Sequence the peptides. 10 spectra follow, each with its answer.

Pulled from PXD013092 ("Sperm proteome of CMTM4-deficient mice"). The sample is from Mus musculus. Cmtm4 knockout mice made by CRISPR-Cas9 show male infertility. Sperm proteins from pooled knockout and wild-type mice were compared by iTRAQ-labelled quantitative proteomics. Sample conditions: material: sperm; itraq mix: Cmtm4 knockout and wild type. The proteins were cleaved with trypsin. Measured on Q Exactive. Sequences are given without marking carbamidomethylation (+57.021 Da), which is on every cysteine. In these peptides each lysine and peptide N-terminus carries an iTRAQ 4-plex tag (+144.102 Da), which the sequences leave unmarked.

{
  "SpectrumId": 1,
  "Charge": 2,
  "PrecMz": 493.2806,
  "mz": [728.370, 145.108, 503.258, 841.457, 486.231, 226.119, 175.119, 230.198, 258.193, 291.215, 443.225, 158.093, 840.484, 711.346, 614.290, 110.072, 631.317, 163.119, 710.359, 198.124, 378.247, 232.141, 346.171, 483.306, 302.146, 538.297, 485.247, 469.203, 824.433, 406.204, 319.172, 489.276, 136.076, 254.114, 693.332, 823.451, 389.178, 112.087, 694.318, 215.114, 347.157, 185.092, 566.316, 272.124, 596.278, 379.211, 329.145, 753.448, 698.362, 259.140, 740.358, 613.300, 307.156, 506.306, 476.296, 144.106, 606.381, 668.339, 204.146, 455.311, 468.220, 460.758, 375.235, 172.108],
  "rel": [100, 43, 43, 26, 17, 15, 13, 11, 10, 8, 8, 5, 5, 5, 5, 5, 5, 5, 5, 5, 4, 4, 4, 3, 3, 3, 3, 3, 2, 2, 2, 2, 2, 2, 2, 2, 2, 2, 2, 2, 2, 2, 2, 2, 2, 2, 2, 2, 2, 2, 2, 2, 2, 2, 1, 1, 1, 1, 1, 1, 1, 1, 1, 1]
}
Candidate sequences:
#1 LPQPSSGR - high
Calculated monoisotopic mass: 984.5474 Da
Intensity explained: 74%
Backbone bonds with an ion: 7 of 7
Protein match: NADH dehydrogenase [ubiquinone] flavoprotein 3, mitochondrial (Ndufv3, Q8BK30)
Neutral mass: 984.547 Da
Residues whose order the peaks leave open: none
Peaks accounted for: 175.12 (y1); 232.14 (y2); 319.17 (y3); 406.20 (y4); 503.26 (y5); 631.32 (y6); 728.37 (y7); 258.19 (b1); 483.31 (b3); 158.09 (y1-NH3); 215.11 (y2-NH3); 302.15 (y3-NH3); 389.18 (y4-NH3); 485.25 (y5-H2O); 486.23 (y5-NH3); 613.30 (y6-H2O); 614.29 (y6-NH3); 307.16 (y6-H2O²⁺); 710.36 (y7-H2O); 711.35 (y7-NH3); 230.20 (a1); 455.31 (a3); 185.09 (internal PS); 198.12 (internal PQ-CO); 226.12 (internal PQ); 254.11 (internal PSS-H2O); 272.12 (internal PSS); 329.15 (internal PSSG); 112.09 (imm(R-NH3)); 145.11 (tag ion)

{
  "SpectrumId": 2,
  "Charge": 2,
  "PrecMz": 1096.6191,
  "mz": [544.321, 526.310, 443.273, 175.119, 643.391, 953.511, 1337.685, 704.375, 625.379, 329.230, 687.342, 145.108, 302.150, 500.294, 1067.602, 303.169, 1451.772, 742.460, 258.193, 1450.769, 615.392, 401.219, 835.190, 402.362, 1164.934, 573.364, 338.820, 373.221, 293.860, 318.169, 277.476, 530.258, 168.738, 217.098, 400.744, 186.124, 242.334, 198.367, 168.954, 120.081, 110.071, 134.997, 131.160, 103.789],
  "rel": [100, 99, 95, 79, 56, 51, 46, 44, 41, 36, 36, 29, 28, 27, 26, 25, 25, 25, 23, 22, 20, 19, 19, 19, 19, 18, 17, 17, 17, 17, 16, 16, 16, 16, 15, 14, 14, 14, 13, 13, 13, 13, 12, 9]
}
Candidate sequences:
#1 LANTVVLAGGSTLFPGFVER - fairly high
Calculated monoisotopic mass: 2191.2123 Da
Intensity explained: 66%
Backbone bonds with an ion: 9 of 19
Protein match: Actin-like protein 10 (Actl10, A2AKE7)
Neutral mass: 2191.224 Da
Residues whose order the peaks leave open: A8-F14, P15-E19
Peaks accounted for: 175.12 (y1); 704.38 (y6); 1337.69 (y13); 1450.77 (y14); 258.19 (b1); 329.23 (b2); 443.27 (b3); 544.32 (b4); 643.39 (b5); 742.46 (b6); 687.34 (y6-NH3); 526.31 (b4-H2O); 625.38 (b5-H2O); 615.39 (a5); 302.15 (internal FPG); 401.22 (internal PGFV); 530.26 (internal PGFVE); 120.08 (imm(F)); 145.11 (tag ion); 1451.77 (y14 iso1)

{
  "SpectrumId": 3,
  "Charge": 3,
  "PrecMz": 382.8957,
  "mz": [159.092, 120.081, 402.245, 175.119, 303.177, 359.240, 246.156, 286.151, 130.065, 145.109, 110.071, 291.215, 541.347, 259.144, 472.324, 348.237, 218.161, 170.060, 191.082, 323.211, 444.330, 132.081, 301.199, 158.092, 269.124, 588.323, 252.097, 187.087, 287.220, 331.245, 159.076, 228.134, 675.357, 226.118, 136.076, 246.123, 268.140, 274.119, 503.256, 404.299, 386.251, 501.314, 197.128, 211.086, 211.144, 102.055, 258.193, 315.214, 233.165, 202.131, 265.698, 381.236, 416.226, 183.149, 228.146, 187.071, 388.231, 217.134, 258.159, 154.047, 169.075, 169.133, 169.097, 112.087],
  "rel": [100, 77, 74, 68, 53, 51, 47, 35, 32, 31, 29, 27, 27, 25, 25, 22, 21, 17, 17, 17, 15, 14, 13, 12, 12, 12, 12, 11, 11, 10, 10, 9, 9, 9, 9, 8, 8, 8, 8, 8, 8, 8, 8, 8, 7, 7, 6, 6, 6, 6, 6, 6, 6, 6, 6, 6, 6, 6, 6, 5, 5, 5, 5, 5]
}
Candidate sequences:
#1 TLLSWVQR - high
Calculated monoisotopic mass: 1145.6679 Da
Intensity explained: 54%
Backbone bonds with an ion: 7 of 7
Protein match: Calmin (Clmn, Q8C5W0)
Neutral mass: 1145.665 Da
Residues whose order the peaks leave open: none
Peaks accounted for: 175.12 (y1); 303.18 (y2); 402.25 (y3); 588.32 (y4); 675.36 (y5); 246.16 (b1); 359.24 (b2); 472.32 (b3); 158.09 (y1-NH3); 286.15 (y2-NH3); 541.35 (b4-H2O); 218.16 (a1); 331.25 (a2); 444.33 (a3); 228.13 (internal VQ); 246.12 (internal SW-CO); 274.12 (internal SW); 112.09 (imm(R-NH3)); 159.09 (imm(W)); 145.11 (tag ion)

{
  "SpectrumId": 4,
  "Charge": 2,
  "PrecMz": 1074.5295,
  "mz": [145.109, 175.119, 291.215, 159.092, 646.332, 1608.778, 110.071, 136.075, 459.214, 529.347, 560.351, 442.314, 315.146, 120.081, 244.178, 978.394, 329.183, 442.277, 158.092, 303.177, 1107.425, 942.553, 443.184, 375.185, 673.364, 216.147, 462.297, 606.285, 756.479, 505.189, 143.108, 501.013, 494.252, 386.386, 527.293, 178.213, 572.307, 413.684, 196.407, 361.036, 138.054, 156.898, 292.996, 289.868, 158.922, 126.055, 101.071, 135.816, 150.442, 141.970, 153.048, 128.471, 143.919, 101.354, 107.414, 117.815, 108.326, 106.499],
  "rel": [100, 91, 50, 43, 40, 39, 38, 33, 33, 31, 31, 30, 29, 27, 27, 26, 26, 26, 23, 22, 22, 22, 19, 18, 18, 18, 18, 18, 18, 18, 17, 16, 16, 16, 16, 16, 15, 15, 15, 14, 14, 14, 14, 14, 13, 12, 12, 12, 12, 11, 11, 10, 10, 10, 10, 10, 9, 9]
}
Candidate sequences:
#1 MNSQEEDEVWQVIIGAR - fairly high
Calculated monoisotopic mass: 2147.0439 Da
Intensity explained: 34%
Backbone bonds with an ion: 7 of 16
Protein match: Diablo IAP-binding mitochondrial protein (Diablo, Q9JIQ3)
Neutral mass: 2147.044 Da
Residues whose order the peaks leave open: M1-D7, Q11-V12, G15-A16
Peaks accounted for: 175.12 (y1); 303.18 (y3); 529.35 (y5); 756.48 (y7); 942.55 (y8); 978.39 (b7); 1107.43 (b8); 158.09 (y1-NH3); 459.21 (b3-H2O); 101.07 (imm(Q)); 159.09 (imm(W)); 145.11 (tag ion)

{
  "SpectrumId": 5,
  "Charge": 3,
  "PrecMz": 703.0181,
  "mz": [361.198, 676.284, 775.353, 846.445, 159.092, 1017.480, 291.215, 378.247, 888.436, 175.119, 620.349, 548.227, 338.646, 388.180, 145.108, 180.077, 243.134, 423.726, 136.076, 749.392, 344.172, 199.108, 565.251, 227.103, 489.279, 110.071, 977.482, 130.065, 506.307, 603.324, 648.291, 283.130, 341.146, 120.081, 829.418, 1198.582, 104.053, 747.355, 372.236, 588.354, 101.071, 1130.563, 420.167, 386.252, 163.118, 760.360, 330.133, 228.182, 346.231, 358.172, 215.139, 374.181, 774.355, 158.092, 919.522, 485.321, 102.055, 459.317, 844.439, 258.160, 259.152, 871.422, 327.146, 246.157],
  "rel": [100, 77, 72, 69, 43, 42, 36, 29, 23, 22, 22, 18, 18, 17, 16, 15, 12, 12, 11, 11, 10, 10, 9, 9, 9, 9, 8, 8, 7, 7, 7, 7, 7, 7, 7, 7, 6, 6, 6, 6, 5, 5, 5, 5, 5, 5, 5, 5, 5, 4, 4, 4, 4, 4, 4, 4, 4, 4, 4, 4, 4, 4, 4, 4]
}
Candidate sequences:
#1 DCQQVLELMPENQSK - high
Calculated monoisotopic mass: 2106.0329 Da
Intensity explained: 60%
Backbone bonds with an ion: 13 of 14
Protein match: Tetratricopeptide repeat domain 39D (Ttc39d, Q0VF76)
Neutral mass: 2106.032 Da
Residues whose order the peaks leave open: D1-C2
Peaks accounted for: 291.22 (y1); 378.25 (y2); 506.31 (y3); 620.35 (y4); 749.39 (y5); 846.45 (y6); 423.73 (y6²⁺); 977.48 (y7); 844.44 (y13²⁺); 420.17 (b2); 548.23 (b3); 676.28 (b4); 775.35 (b5); 888.44 (b6); 1017.48 (b7); 1130.56 (b8); 489.28 (y3-NH3); 603.32 (y4-NH3); 829.42 (y6-NH3); 648.29 (a4); 747.36 (a5); 199.11 (internal PE-CO); 215.14 (internal LE-CO); 227.10 (internal PE); 243.13 (internal LE); 341.15 (internal PEN); 101.07 (imm(Q)); 102.06 (imm(E)); 104.05 (imm(M)); 145.11 (tag ion)

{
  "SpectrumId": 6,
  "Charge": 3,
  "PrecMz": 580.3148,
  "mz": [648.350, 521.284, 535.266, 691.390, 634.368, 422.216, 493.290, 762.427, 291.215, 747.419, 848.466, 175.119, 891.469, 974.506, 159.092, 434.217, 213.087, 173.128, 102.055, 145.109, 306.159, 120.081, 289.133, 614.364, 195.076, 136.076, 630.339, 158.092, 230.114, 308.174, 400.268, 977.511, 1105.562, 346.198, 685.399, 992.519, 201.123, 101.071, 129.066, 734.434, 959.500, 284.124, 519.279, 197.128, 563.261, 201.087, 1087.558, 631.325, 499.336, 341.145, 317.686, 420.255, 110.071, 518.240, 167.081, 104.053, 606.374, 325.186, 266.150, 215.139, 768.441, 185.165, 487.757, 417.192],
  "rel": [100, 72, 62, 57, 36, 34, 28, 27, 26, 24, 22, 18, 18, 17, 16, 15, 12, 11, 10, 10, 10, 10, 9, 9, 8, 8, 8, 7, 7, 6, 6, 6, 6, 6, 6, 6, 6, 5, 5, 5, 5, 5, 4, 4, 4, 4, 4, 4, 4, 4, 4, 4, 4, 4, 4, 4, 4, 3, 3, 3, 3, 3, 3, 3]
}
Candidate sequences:
#1 YNVLGAETVLTQMR - high
Calculated monoisotopic mass: 1737.9205 Da
Intensity explained: 82%
Backbone bonds with an ion: 13 of 13
Protein match: Heterogeneous nuclear ribonucleoprotein U-like protein 2 (Hnrnpul2, Q00PI9)
Neutral mass: 1737.923 Da
Residues whose order the peaks leave open: none
Peaks accounted for: 175.12 (y1); 306.16 (y2); 434.22 (y3); 535.27 (y4); 648.35 (y5); 747.42 (y6); 848.47 (y7); 977.51 (y8); 1105.56 (y10); 308.17 (b1); 422.22 (b2); 521.28 (b3); 634.37 (b4); 691.39 (b5); 762.43 (b6); 891.47 (b7); 992.52 (b8); 158.09 (y1-NH3); 289.13 (y2-NH3); 417.19 (y3-NH3); 518.24 (y4-NH3); 630.34 (y5-H2O); 631.33 (y5-NH3); 959.50 (y8-H2O); 1087.56 (y10-H2O); 974.51 (b8-H2O); 493.29 (a3); 606.37 (a4); 734.43 (a6); 129.07 (internal GA); 173.13 (internal TV-CO); 197.13 (internal LT-H2O); 201.09 (internal AE); 201.12 (internal TV); 215.14 (internal LT); 230.11 (internal TQ); 101.07 (imm(Q)); 102.06 (imm(E)); 104.05 (imm(M)); 136.08 (imm(Y)); 145.11 (tag ion)

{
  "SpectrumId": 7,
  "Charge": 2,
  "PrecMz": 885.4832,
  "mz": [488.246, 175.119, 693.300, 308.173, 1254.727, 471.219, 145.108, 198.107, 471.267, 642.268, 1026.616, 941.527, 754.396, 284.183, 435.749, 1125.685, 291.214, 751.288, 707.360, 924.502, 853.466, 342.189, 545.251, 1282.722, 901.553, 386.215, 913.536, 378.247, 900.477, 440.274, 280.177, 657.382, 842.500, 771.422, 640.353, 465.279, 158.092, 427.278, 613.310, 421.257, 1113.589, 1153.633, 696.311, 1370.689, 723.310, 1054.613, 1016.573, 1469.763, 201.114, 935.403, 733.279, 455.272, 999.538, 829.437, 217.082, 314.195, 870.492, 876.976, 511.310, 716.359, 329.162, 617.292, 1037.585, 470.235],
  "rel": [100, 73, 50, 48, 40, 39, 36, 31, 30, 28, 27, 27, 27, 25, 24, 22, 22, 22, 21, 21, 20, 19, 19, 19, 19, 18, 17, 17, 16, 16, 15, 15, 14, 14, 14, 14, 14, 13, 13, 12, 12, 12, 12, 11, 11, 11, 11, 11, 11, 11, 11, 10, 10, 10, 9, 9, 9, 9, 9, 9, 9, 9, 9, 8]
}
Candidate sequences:
#1 RVGAENVAIVEPSER - high
Calculated monoisotopic mass: 1768.9553 Da
Intensity explained: 59%
Backbone bonds with an ion: 10 of 14
Protein match: Sulfide:quinone oxidoreductase, mitochondrial (Sqor, Q9R112)
Neutral mass: 1768.952 Da
Residues whose order the peaks leave open: G3-E5, P12-E14
Peaks accounted for: 175.12 (y1); 488.25 (y4); 617.29 (y5); 716.36 (y6); 829.44 (y7); 900.48 (y8); 999.54 (y9); 1113.59 (y10); 1370.69 (y13); 1469.76 (y14); 657.38 (b5); 771.42 (b6); 870.49 (b7); 435.75 (b7²⁺); 941.53 (b8); 471.27 (b8²⁺); 1054.61 (b9); 1282.72 (b11); 158.09 (y1-NH3); 470.24 (y4-H2O); 471.22 (y4-NH3); 613.31 (y11-NH3²⁺); 440.27 (b3-NH3); 511.31 (b4-NH3); 640.35 (b5-NH3); 754.40 (b6-NH3); 853.47 (b7-NH3); 924.50 (b8-NH3); 1037.59 (b9-NH3); 842.50 (a7); 913.54 (a8); 1026.62 (a9); 1254.73 (a11); 876.98 (precursor-NH3²⁺); 217.08 (internal SE); 145.11 (tag ion)

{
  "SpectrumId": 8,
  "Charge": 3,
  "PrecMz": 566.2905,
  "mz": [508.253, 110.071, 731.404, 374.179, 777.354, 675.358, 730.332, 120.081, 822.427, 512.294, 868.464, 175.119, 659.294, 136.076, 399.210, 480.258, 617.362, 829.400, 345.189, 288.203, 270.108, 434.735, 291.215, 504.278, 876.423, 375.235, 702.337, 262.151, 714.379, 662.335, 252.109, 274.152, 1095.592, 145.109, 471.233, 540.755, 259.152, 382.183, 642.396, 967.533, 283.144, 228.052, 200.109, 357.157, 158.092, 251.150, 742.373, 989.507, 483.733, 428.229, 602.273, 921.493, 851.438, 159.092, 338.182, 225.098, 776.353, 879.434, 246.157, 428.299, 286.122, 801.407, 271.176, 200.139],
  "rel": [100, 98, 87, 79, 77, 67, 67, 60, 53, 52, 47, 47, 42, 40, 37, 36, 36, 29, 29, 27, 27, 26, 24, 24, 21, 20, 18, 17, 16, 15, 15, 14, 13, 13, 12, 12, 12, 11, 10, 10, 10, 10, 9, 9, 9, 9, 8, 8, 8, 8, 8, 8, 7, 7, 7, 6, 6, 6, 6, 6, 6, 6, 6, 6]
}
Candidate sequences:
#1 NDPMGAVHNIESLR - high
Calculated monoisotopic mass: 1695.8484 Da
Intensity explained: 50%
Backbone bonds with an ion: 13 of 13
Protein match: Mitochondrial chaperone BCS1 (Bcs1l, Q9CZP5)
Neutral mass: 1695.850 Da
Residues whose order the peaks leave open: none
Peaks accounted for: 175.12 (y1); 288.20 (y2); 375.24 (y3); 504.28 (y4); 617.36 (y5); 731.40 (y6); 868.46 (y7); 434.74 (y7²⁺); 967.53 (y8); 1095.59 (y10); 259.15 (b1); 374.18 (b2); 471.23 (b3); 602.27 (b4); 659.29 (b5); 730.33 (b6); 829.40 (b7); 483.73 (b8²⁺); 540.76 (b9²⁺); 158.09 (y1-NH3); 271.18 (y2-NH3); 714.38 (y6-NH3); 851.44 (y7-NH3); 357.16 (b2-NH3); 702.34 (a6); 801.41 (a7); 252.11 (internal HN); 286.12 (internal PMG); 110.07 (imm(H)); 145.11 (tag ion)

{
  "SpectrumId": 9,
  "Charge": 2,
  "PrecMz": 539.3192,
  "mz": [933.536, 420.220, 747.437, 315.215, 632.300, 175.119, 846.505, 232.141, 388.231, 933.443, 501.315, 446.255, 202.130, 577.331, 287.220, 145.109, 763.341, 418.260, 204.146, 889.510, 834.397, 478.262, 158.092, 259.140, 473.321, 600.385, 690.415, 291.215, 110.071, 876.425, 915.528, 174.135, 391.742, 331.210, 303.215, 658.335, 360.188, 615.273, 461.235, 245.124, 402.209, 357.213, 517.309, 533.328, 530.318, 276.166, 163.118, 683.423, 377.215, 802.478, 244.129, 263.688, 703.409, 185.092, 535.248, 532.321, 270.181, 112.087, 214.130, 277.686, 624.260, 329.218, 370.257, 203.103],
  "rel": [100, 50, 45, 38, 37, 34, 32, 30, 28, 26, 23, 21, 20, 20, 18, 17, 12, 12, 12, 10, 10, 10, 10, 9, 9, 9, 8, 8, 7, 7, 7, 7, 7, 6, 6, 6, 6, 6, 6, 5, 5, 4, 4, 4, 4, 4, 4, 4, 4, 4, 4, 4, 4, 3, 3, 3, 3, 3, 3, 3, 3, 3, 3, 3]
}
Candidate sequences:
#1 SVGIVTTTR - fairly high
Calculated monoisotopic mass: 1076.6312 Da
Intensity explained: 42%
Backbone bonds with an ion: 8 of 8
Neutral mass: 1076.624 Da
Residues whose order the peaks leave open: none
Peaks accounted for: 175.12 (y1); 276.17 (y2); 377.22 (y3); 478.26 (y4); 577.33 (y5); 690.42 (y6); 747.44 (y7); 846.51 (y8); 232.14 (b1); 331.21 (b2); 388.23 (b3); 501.32 (b4); 600.39 (b5); 802.48 (b7); 158.09 (y1-NH3); 259.14 (y2-NH3); 360.19 (y3-NH3); 461.24 (y4-NH3); 683.42 (b6-H2O); 204.15 (a1); 303.22 (a2); 473.32 (a4); 530.32 (precursor-H2O²⁺); 270.18 (internal VGI); 112.09 (imm(R-NH3)); 145.11 (tag ion)

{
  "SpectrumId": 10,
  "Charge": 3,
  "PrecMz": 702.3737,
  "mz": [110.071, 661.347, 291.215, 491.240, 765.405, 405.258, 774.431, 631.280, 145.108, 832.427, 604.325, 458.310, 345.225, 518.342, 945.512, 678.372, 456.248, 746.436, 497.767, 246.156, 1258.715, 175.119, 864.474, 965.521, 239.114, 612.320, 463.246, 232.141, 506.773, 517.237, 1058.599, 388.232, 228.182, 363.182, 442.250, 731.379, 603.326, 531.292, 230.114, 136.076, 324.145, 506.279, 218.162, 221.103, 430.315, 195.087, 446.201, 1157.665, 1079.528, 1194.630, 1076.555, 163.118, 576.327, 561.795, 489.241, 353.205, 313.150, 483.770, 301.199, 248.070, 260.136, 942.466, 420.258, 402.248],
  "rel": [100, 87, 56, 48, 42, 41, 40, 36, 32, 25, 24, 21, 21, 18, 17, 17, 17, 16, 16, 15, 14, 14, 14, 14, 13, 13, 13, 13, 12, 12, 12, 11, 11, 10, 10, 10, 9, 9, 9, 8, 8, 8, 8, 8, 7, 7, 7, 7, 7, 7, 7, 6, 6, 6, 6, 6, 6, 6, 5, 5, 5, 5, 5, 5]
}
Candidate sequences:
#1 SMQLGLHTQTVSCLNK - high
Calculated monoisotopic mass: 2104.1013 Da
Intensity explained: 67%
Backbone bonds with an ion: 15 of 15
Protein match: Actin-like protein 7A (Actl7a, Q9QY84)
Neutral mass: 2104.099 Da
Residues whose order the peaks leave open: none
Peaks accounted for: 291.22 (y1); 405.26 (y2); 518.34 (y3); 678.37 (y4); 765.41 (y5); 864.47 (y6); 965.52 (y7); 1194.63 (y9); 232.14 (b1); 363.18 (b2); 491.24 (b3); 604.33 (b4); 661.35 (b5); 774.43 (b6); 456.25 (b7²⁺); 506.77 (b8²⁺); 388.23 (y2-NH3); 1076.56 (y8-NH3); 497.77 (b8-H2O²⁺); 561.80 (b9-H2O²⁺); 612.32 (b10-H2O²⁺); 463.25 (a3); 576.33 (a4); 746.44 (a6); 221.10 (internal HT-H2O); 230.11 (internal TQ); 239.11 (internal HT); 248.07 (internal SC); 110.07 (imm(H)); 145.11 (tag ion)